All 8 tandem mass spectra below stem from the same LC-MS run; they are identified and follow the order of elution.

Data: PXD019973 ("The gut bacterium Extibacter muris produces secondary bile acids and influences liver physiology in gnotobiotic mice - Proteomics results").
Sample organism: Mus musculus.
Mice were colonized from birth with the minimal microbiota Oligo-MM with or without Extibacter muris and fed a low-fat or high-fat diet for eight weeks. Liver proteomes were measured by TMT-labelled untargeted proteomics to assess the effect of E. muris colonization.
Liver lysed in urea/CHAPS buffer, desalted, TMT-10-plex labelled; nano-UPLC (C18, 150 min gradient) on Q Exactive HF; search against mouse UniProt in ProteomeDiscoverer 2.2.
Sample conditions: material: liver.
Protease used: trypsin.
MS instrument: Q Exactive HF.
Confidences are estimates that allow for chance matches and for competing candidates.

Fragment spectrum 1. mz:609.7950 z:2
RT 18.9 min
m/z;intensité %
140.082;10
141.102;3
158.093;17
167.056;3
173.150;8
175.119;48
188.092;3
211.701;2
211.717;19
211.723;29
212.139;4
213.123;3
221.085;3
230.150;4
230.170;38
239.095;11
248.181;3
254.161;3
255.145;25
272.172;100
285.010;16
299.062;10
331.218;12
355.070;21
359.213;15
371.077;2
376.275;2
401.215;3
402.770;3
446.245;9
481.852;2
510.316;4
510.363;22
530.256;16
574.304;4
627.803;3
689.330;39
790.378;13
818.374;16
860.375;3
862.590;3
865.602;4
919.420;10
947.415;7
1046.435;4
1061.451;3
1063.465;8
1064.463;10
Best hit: [+229.1629]-ESQDEEPR
Certainty: near certain
Also possible: nothing close
Backbone bonds with an ion: 7 of 7
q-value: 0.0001
Protein: Epidermal growth factor receptor kinase substrate 8-like protein 2 (Eps8l2, Q99K30)
Protein's organism: Mus musculus
Neutral mass: 1217.575 Da
Order taken from the database: none
Marked peaks: 158.093 [y1-NH3]; 175.119 [y1]; 230.170 [cleaved tag]; 254.161 [y2-H2O]; 255.145 [y2-NH3]; 272.172 [y2]; 331.218 [a1]; 359.213 [b1]; 401.215 [y3]; 446.245 [b2]; 530.256 [y4]; 574.304 [b3]; 689.330 [b4]; 790.378 [a5]; 818.374 [b5]; 860.375 [y7]; 919.420 [a6]; 947.415 [b6]

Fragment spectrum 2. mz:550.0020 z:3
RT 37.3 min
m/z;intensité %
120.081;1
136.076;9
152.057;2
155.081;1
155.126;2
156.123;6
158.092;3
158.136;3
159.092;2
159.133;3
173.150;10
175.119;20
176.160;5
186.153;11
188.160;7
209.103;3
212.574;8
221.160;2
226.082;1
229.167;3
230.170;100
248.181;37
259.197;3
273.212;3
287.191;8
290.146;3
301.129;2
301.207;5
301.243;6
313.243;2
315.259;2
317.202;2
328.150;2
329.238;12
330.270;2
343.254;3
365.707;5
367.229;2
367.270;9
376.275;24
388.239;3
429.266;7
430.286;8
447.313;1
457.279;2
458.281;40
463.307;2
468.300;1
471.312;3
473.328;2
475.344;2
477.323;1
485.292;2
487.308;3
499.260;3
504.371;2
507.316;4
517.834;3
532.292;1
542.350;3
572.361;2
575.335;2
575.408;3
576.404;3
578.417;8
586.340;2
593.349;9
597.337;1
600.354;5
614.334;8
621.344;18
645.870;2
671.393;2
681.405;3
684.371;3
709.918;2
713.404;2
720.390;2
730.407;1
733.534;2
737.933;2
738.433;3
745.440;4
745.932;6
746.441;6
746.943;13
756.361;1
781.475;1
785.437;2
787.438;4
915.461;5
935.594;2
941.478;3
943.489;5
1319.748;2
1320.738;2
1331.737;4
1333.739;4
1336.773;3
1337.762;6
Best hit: [+229.1629]-GPTEVSDK[+229.1629]K[+229.1629]
Certainty: very likely
Also possible: nothing close
Backbone bonds with an ion: 6 of 8
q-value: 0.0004
Protein: UPF0729 protein C18orf32 homolog (Q91WE4)
Protein's organism: Mus musculus
Neutral mass: 1646.984 Da
Order taken from the database: P2-T3, S6-D7
Marked peaks: 230.170 [cleaved tag]; 259.197 [a1]; 287.191 [b1]; 367.270 [y2^2]; 376.275 [y1]; 468.300 [y4^2]; 485.292 [b3]; 517.834 [y5^2]; 586.340 [a4]; 614.334 [b4]; 681.405 [y8^2]; 713.404 [b5]; 733.534 [y2]; 915.461 [b7]; 935.594 [y4]

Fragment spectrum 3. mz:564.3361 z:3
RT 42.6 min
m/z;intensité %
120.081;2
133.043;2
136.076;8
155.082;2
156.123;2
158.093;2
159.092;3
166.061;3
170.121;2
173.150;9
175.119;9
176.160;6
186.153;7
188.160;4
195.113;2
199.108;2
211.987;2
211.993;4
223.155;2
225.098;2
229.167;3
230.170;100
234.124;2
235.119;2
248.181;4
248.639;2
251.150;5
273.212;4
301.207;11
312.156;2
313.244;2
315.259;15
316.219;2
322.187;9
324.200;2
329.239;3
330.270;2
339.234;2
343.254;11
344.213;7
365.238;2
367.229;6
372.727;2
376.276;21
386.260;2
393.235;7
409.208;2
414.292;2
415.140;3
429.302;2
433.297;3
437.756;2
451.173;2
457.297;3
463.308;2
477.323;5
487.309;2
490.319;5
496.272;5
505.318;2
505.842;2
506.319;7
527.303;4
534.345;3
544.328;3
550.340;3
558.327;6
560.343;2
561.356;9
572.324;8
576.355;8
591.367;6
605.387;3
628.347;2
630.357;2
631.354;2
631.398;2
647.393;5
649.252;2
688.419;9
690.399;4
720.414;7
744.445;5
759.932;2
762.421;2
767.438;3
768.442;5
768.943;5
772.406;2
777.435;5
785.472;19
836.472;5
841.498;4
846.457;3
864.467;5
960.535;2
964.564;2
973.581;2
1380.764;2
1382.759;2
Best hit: [+229.1629]-NLDK[+229.1629]ADAEK[+229.1629]
Certainty: very likely
Also possible: nothing close
Backbone bonds with an ion: 7 of 8
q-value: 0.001
Protein: Glucokinase regulatory protein (Gckr, Q91X44)
Protein's organism: Mus musculus
Neutral mass: 1689.986 Da
Order taken from the database: A5-D6
Marked peaks: 230.170 [cleaved tag]; 316.219 [a1]; 344.213 [b1]; 376.276 [y1]; 429.302 [a2]; 457.297 [b2]; 487.309 [y2-H2O]; 505.318 [y2]; 544.328 [a3]; 558.327 [b6^2]; 560.343 [y6^2]; 572.324 [b3]; 576.355 [y3]; 762.421 [y5]

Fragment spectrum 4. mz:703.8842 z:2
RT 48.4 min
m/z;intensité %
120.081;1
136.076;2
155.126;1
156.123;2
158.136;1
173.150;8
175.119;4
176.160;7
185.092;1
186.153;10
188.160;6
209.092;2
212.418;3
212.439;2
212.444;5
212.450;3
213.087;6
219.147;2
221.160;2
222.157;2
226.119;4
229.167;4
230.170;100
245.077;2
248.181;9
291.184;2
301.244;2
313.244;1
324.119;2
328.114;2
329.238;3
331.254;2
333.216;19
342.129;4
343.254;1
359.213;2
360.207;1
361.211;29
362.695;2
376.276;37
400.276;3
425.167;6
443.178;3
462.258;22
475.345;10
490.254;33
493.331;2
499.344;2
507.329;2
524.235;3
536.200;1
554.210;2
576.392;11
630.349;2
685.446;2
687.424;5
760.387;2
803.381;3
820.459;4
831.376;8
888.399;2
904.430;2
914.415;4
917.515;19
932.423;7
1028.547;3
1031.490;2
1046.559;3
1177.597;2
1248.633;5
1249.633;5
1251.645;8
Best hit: [+229.1629]-MEPDETVK[+229.1629]
Certainty: near certain
Also possible: nothing close
Backbone bonds with an ion: 6 of 7
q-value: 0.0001
Protein: UV excision repair protein RAD23 homolog A (Rad23a, P54726)
Protein's organism: Mus musculus
Neutral mass: 1405.754 Da
Order taken from the database: D4-E5
Marked peaks: 185.092 [int. PD-CO]; 213.087 [int. PD]; 230.170 [cleaved tag]; 245.077 [int. DE]; 324.119 [int. EPD-H2O]; 333.216 [a1]; 342.129 [int. EPD]; 361.211 [b1]; 376.276 [y1]; 443.178 [int. PDET]; 462.258 [a2]; 475.345 [y2]; 490.254 [b2]; 576.392 [y3]; 687.424 [y4-H2O]; 803.381 [a5]; 820.459 [y5]; 831.376 [b5]; 904.430 [a6]; 914.415 [b6-H2O]; 917.515 [y6]; 932.423 [b6]; 1028.547 [y7-H2O]; 1031.490 [b7]; 1046.559 [y7]

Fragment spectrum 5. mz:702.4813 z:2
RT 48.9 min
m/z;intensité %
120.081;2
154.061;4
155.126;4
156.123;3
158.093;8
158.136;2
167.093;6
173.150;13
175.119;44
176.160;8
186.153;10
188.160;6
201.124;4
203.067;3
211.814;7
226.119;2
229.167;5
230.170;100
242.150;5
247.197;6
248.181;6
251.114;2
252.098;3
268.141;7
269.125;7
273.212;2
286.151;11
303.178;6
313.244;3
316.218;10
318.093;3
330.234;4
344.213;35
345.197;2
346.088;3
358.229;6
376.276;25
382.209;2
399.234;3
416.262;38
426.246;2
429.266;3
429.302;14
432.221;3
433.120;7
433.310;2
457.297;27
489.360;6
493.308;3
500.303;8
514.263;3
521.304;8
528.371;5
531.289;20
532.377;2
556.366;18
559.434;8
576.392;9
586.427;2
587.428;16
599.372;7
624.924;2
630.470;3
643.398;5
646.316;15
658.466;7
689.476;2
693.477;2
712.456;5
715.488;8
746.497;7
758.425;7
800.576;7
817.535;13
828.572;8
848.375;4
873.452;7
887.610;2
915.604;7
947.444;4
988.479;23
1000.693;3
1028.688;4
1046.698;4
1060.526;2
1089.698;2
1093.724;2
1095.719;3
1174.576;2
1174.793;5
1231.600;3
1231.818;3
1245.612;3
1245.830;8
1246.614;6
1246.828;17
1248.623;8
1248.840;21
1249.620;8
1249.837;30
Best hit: [+229.1629]-K[+229.1629]AGLSLK[+229.1629]
Certainty: very likely
Also possible: nothing close
Backbone bonds with an ion: 6 of 6
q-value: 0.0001
Protein: 3-ketoacyl-CoA thiolase, mitochondrial (Acaa2, Q8BWT1)
Protein's organism: Mus musculus
Neutral mass: 1402.948 Da
Order taken from the database: none
Marked peaks: 230.170 [cleaved tag]; 376.276 [y1]; 489.360 [y2]; 559.434 [a1]; 576.392 [y3]; 587.428 [b1]; 630.470 [a2]; 658.466 [b2]; 689.476 [y4]; 693.477 [parent-H2O^2]; 715.488 [b3]; 746.497 [y5]; 800.576 [a4]; 817.535 [y6]; 828.572 [b4]; 887.610 [a5]; 915.604 [b5]; 1000.693 [a6]; 1028.688 [b6]

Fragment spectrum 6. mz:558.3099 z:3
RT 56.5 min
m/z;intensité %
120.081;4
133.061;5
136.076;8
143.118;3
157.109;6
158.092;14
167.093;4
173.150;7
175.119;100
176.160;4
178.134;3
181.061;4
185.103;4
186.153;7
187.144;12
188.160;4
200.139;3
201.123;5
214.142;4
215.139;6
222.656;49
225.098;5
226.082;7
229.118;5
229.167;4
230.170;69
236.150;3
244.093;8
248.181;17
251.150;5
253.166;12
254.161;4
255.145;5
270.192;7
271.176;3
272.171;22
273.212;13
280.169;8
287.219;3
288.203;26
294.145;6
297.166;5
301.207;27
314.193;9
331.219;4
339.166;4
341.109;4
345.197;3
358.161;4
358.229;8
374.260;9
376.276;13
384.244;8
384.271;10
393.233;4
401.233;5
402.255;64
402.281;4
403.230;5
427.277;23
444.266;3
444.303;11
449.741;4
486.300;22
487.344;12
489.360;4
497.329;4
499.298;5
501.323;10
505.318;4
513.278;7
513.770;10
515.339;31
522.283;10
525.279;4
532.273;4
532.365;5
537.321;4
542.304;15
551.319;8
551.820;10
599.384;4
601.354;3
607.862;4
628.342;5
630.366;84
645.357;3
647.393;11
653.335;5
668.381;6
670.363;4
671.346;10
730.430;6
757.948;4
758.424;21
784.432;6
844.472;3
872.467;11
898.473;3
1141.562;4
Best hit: [+229.1629]-ATIDQNLEDLRR
Certainty: near certain
Also possible: nothing close
Backbone bonds with an ion: 10 of 11
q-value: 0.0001
Protein: Apolipoprotein A-IV (Apoa4, P06728)
Protein's organism: Mus musculus
Neutral mass: 1671.908 Da
Order taken from the database: L7-E8
Marked peaks: 157.109 [y1-H2O]; 158.092 [y1-NH3]; 175.119 [y1]; 187.144 [int. TI-CO]; 201.123 [int. ID-CO]; 214.142 [y3-NH3^2]; 215.139 [int. TI]; 222.656 [y3^2]; 229.118 [int. ID]; 230.170 [cleaved tag]; 244.093 [int. DQ]; 270.192 [int. LR]; 273.212 [a1]; 280.169 [y4^2]; 301.207 [b1]; 314.193 [y2-NH3]; 331.219 [y2]; 358.161 [int. LED]; 374.260 [a2]; 384.244 [b2-H2O]; 401.233 [y6^2]; 402.255 [b2]; 427.277 [y3-NH3]; 444.303 [y3]; 449.741 [y7-NH3^2]; 487.344 [a3]; 497.329 [b3-H2O]; 513.278 [y8-H2O^2]; 513.770 [y8-NH3^2]; 515.339 [b3]; 522.283 [y8^2]; 542.304 [y4-NH3]; 630.366 [b4]; 670.363 [y5-H2O]; 671.346 [y5-NH3]; 730.430 [a5]; 758.424 [b5]; 784.432 [y6-NH3]; 844.472 [a6]; 872.467 [b6]; 898.473 [y7-NH3]; 1141.562 [y9-NH3]

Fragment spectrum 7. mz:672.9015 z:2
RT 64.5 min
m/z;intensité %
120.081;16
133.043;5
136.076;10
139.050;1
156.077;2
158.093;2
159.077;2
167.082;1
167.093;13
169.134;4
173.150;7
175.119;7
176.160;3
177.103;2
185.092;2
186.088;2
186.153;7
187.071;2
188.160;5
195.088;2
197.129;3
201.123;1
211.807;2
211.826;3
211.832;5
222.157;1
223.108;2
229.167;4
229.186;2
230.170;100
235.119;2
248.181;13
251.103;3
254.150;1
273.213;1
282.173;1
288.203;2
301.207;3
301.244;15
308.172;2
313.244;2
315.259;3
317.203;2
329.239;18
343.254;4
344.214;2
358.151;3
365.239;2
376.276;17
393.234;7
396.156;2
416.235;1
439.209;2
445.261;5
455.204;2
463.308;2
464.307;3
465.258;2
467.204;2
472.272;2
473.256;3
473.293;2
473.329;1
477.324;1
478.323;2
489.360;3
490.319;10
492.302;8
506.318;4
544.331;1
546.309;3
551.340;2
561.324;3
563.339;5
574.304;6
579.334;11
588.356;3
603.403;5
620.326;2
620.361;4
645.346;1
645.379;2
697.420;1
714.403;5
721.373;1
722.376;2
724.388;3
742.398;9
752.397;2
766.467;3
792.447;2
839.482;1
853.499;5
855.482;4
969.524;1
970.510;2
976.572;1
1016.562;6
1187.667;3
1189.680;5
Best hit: [+229.1629]-VYSYLNK[+229.1629]
Certainty: near certain
Also possible: nothing close
Backbone bonds with an ion: 6 of 6
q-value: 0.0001
Protein: NPC intracellular cholesterol transporter 2 (Npc2, Q9Z0J0)
Protein's organism: Mus musculus
Neutral mass: 1343.788 Da
Order taken from the database: none
Marked peaks: 136.076 [Imm-Y]; 230.170 [cleaved tag]; 301.244 [a1]; 329.239 [b1]; 376.276 [y1]; 464.307 [a2]; 473.293 [y2-NH3]; 490.319 [y2]; 492.302 [b2]; 551.340 [a3]; 561.324 [b3-H2O]; 579.334 [b3]; 603.403 [y3]; 714.403 [a4]; 724.388 [b4-H2O]; 742.398 [b4]; 766.467 [y4]; 853.499 [y5]; 855.482 [b5]; 969.524 [b6]; 1016.562 [y6]

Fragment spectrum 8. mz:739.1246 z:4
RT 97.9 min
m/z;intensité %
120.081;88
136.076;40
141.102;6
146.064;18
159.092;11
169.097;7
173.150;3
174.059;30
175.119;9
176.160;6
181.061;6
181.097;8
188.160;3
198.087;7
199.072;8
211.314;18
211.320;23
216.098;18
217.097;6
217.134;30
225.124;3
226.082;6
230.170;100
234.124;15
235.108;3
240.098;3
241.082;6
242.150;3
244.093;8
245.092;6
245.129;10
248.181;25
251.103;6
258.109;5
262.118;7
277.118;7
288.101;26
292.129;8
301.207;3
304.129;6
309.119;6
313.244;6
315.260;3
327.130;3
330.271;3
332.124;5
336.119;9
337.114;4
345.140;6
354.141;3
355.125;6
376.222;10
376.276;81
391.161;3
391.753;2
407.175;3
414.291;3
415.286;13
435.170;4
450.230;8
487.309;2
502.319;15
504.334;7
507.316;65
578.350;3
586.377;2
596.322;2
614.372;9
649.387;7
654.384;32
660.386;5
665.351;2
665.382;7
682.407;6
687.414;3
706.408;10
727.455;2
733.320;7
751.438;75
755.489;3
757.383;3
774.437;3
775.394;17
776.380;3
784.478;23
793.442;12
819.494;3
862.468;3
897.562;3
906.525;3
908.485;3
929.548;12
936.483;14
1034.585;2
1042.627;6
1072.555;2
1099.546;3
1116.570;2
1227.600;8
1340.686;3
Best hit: [+42.0106]-MNFSGK[+229.1629]YQLQSQENFEPFMK[+229.1629]
Certainty: near certain
Also possible: nothing close
Backbone bonds with an ion: 11 of 19
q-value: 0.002
Protein: Fatty acid-binding protein, liver (Fabp1, P12710)
Protein's organism: Mus musculus
Neutral mass: 2952.469 Da
Order taken from the database: S4-K6, Q10-E16
Marked peaks: 120.081 [Imm-F]; 136.076 [Imm-Y]; 146.064 [a1]; 174.059 [b1]; 198.087 [int. QS-H2O]; 216.098 [int. QS]; 217.097 [int. FS-H2O]; 217.134 [int. PF-CO]; 226.082 [int. EN-H2O]; 230.170 [cleaved tag]; 234.124 [int. NF-CO]; 235.108 [int. FS]; 240.098 [int. QE-H2O]; 242.150 [int. QL]; 244.093 [int. EN]; 245.129 [int. PF]; 258.109 [int. QE]; 262.118 [int. NF]; 277.118 [int. FE]; 288.101 [b2]; 292.129 [int. YQ]; 327.130 [int. SQE-H2O]; 345.140 [int. SQE]; 376.222 [y4^2]; 376.276 [y1]; 391.161 [int. ENF]; 407.175 [a3]; 415.286 [int. GK[+229.1629]]; 435.170 [b3]; 502.319 [int. SGK[+229.1629]]; 507.316 [y2]; 578.350 [int. GK[+229.1629]Y]; 649.387 [int. K[+229.1629]YQ]; 654.384 [y3]; 665.382 [int. SGK[+229.1629]Y]; 706.408 [int. GK[+229.1629]YQ]; 751.438 [y4]; 862.468 [y5-H2O]; 908.485 [a6]; 936.483 [b6]; 1099.546 [b7]; 1227.600 [b8]; 1340.686 [b9]
Probable co-eluting peptide: [+229.1629]-AIAELGIYPAVDPLDSTSR, charge 3, m/z 739.74; its peaks: 175.119 [y1]; 414.291 [b2]; 450.230 [y4]; 614.372 [b4]; 727.455 [b5]; 775.394 [y7]; 784.478 [b6]; 897.562 [b7]